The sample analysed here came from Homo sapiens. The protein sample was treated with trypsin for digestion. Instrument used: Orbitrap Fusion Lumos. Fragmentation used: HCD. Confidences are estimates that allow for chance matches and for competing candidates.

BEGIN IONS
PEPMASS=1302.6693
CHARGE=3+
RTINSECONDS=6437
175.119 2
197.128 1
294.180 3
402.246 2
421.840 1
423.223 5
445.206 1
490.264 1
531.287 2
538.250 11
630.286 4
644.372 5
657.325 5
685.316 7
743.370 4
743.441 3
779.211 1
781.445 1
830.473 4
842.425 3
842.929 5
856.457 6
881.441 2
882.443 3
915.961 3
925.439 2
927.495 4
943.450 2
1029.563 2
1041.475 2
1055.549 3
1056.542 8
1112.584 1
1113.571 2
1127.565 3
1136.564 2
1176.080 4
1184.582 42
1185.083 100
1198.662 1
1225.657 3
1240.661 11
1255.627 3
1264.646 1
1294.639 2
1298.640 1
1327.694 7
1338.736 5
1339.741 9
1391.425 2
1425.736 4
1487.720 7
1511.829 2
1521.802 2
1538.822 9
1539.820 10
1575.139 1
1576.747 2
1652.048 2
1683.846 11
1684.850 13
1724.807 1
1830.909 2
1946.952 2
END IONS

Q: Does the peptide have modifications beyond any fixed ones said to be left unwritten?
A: Yes, record carbamidomethylation on C24.

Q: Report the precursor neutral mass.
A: A neutral mass of 3904.986 Da follows from (m/z − 1.00728) × 3.

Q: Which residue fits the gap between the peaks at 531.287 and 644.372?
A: The residue mass of leucine or isoleucine (L/I) is 113.084, which matches the gap of 113.085.

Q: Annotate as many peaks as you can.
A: 175.119 [y1 +R], 402.246 [y3 +NL], 531.287 [y4 +E], 644.372 [y5 +L], 743.441 [y6 +V], 830.473 [y7 +S], 1029.563 [y9 +QA], 1240.661 [y11 +PN], 1327.694 [y12 +S], 1487.720 [y13 +C(cam)], 1683.846 [y15 +PV], 842.425 [y15++], 1830.909 [y16 +F], 915.961 [y16++], 1184.582 [y21++], 943.450 [b9], 1056.542 [b10 +I], 1127.565 [b11 +A], 1255.627 [b12 +Q], 1425.736 [b14 +GL], 1538.822 [b15 +I], 925.439 [b9-H2O], 1294.639 [b13-H2O], 1521.802 [b15-NH3], 294.180 [internal PPV], 423.223 [internal PPVE], 445.206 [internal PPSY], 538.250 [internal PPVED], 630.286 [internal PPSYGQ], 685.316 [internal PPVEDF], 842.929 [y15++ isotope], 1185.083 [y21++ isotope], 1539.820 [b15 isotope], 1684.850 [y15 isotope]

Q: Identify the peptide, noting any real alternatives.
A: EAPPSYGQLIAQGLIPPVEDFPVC(cam)SPNQASVLENLR
Probability: 0.99

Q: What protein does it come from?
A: Low-density lipoprotein receptor-related protein 12 (LRP12, Q9Y561), residues 544 to 579.

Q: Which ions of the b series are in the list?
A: b9, b10, b11, b12, b14 and b15.

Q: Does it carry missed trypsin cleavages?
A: None present.

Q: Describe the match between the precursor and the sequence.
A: Using the theoretical m/z of 1302.6629, one obtains an error of +4.9 ppm.